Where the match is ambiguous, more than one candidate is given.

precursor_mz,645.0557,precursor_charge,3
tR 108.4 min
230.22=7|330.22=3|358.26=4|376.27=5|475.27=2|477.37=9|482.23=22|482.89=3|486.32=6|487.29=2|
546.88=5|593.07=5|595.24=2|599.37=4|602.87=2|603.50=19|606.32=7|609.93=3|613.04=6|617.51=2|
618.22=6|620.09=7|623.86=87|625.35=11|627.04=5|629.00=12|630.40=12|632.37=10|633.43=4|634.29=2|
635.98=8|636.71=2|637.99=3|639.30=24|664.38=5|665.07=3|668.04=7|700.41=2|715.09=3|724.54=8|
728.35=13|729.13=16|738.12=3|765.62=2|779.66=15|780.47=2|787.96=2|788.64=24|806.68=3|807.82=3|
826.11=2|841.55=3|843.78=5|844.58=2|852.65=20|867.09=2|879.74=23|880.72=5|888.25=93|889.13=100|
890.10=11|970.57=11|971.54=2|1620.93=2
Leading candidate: [+229.1629]-QQLELEK[+229.1629]ETK[+229.1629], 99%
PTMs: a TMT 6/10/11-plex tag on the N-terminus, a TMT 6/10/11-plex tag on K7 and a TMT 6/10/11-plex tag on K10
Formula: C77[13C]12H152N17[15N]3O26
Monoisotopic mass: 1932.1500 Da
Mass error: -2.5 ppm
Backbone bonds with an ion: 9 of 9
Protein's organism: Rattus norvegicus
Precursor neutral mass: 1932.145 Da
Peak annotations: 330.22: a1; 376.27: y1; 477.37: y2; 482.23: y4++; 486.32: b2; 487.29: b2 M+1; 546.88: y5++; 599.37: b3; 603.50: y6++; 606.32: y3; 639.30: prec-H2O+++; 664.38: b7++; 668.04: y7++; 724.54: y8++; 728.35: b4; 729.13: b8++; 779.66: b9++ or y9-H2O++; 788.64: y9++; 841.55: b5; 970.57: b6; 971.54: b6 M+1

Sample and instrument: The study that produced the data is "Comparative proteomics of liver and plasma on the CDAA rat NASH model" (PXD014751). The sample analysed here came from Rattus norvegicus. Sample details: strain: Han Wistar (RjHan:WI); time: 12 weeks on diet; diet: CDAA and CSAA animals mixed in one TMT plex. The digestion used trypsin. Fragmentation by CID; spectra measured on Orbitrap Fusion Lumos. The fragment scans are low resolution (about ±0.5 m/z).